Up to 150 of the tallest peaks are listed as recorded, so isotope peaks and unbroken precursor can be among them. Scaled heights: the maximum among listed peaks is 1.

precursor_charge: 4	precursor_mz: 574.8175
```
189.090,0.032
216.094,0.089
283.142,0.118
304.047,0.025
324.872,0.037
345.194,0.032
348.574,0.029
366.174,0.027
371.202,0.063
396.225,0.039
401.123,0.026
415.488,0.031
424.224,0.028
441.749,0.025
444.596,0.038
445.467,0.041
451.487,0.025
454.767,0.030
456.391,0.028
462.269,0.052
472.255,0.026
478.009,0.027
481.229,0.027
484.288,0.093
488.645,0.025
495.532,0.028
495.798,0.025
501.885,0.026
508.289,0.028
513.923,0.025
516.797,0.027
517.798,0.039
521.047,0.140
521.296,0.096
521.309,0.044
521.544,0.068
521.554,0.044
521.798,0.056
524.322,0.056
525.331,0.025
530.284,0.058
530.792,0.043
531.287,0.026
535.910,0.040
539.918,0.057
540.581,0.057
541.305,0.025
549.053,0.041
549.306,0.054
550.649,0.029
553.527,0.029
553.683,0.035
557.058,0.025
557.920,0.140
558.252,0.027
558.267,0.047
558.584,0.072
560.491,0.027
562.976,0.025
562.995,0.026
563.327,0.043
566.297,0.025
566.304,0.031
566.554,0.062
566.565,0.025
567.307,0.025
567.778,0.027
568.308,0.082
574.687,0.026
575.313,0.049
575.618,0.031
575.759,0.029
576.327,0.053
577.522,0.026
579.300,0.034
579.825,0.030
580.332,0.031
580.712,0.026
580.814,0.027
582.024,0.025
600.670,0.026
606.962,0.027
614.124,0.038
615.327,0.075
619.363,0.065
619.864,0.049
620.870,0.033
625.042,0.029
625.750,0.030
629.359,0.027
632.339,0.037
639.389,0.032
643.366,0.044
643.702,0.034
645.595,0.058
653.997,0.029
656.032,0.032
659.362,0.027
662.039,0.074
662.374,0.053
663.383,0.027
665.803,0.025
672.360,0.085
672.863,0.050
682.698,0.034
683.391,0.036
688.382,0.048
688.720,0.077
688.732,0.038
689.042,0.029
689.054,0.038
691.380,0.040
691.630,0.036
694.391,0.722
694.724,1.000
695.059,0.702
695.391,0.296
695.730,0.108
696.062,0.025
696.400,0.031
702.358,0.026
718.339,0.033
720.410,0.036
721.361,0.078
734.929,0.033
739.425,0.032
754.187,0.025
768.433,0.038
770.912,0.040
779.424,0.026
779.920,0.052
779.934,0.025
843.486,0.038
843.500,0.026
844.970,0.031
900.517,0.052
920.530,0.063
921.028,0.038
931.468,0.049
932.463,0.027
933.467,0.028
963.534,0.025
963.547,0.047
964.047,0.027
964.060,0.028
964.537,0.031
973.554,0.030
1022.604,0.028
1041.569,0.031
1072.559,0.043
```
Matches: {"SQPGQLKTIGQVKSQTMLKSH": 0.99}
Error: +1.7 ppm | Share of listed intensity explained: 48% | Cleavages seen: 10 of 20 | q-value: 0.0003 | Species: Mus musculus
Matched peaks: 216.094: b2, 283.142: internal QPG, 371.202: y3, 396.225: internal PGQL, 484.288: y4, 521.047: y19++++, 521.296: y19++++ M+1, 521.544: y19++++ M+2, 521.798: y19++++ M+3, 524.322: internal PGQLK, 530.284: y9++, 579.825: y10++, 580.332: y10++ M+1, 615.327: y5, 662.039: y18+++, 662.374: y18+++ M+1, 672.360: y12++, 672.863: y12++ M+1, 683.391: b13++, 694.391: y19+++, 694.724: y19+++ M+1, 695.059: y19+++ M+2, 695.391: y19+++ M+3, 770.912: y14-NH3++, 779.424: y14++, 931.468: y8, 963.534: b18++

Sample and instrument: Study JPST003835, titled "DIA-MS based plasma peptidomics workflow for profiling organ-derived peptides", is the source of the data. Organism(s): Mus musculus. Sample conditions: material: muscle; extract: endogenous peptide extract. Note that the peptides were measured with no protease digestion. Instrument of acquisition: timsTOF HT.